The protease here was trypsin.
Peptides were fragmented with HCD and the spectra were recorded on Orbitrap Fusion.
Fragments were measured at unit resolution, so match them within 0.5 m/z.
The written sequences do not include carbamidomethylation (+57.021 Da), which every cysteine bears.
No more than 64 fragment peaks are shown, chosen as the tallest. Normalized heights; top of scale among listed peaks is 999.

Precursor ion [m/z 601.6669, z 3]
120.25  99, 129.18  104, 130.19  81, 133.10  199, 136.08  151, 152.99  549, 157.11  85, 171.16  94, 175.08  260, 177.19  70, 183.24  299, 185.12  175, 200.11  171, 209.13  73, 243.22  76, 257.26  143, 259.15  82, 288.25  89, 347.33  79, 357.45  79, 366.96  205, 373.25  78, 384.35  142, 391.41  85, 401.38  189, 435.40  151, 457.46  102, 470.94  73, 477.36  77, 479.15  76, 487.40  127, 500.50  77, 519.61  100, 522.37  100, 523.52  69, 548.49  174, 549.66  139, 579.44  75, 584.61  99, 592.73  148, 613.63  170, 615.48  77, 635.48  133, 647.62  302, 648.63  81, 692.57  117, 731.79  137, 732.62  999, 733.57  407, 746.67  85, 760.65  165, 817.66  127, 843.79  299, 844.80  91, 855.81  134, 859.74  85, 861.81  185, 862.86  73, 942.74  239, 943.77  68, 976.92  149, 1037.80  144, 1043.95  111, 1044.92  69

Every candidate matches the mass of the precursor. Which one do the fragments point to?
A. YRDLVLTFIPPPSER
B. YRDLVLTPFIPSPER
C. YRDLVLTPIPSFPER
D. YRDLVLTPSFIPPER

Pick C, YRDLVLTPIPSFPER.

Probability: 99%
Assignments: imm F = 120.25; y2++ = 152.99; y6++ = 366.96; y3-NH3 = 384.35; y3 = 401.38; b3 = 435.40; b8-H2O++ = 470.94; y9++ = 522.37; y4 or b4 = 548.49; y5 = 635.48; b5 = 647.62; b5 isotope = 648.63; y6 = 732.62; y6 isotope = 733.57; b6 = 760.65; b7 = 861.81; b7 isotope = 862.86; y8 = 942.74; y8 isotope = 943.77